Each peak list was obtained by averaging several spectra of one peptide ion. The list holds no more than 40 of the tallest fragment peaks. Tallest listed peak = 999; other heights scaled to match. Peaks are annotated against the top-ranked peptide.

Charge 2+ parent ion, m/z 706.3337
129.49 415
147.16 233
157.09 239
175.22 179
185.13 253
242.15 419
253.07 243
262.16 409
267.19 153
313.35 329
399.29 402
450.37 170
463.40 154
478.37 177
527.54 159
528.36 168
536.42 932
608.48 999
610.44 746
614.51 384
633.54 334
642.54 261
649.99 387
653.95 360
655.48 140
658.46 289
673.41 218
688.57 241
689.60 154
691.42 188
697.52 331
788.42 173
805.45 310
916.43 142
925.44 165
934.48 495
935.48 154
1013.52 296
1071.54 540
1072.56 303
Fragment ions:
  536.42 y(8)^2+
  1071.54 y(8)
  934.48 y(7)
  242.15 b(3)
  262.16 y(2)
  399.29 y(3)
  649.99 y(11)^2+
  614.51 y(10)^2+
  633.54 b(11)^2+
  697.52 precursor-18^2+
  805.45 y(6)
  1072.56 y(8) 13C
  1013.52 b(9)
  185.13 b(2)
  157.09 a(2)
  147.16 y(1)
  673.41 y(5)-18
  691.42 y(5)
  478.37 b(5)
  788.42 y(6)-17
  450.37 a(5)
  528.36 y(4)
  935.48 y(7) 13C
  916.43 y(7)-18
Sequences that fit:
1. LAGVHENYEHDK | 99%
Chemical formula: C61H90N18O21
Calculated mass: 1410.6528 Da
Matched intensity: 61%
Cleavages seen: 11 of 11
Residues the ladder does not order: none

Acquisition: Sample origin: Zea mays. The peptide ions were fragmented by HCD. The fragment scans are low resolution (about ±0.5 m/z).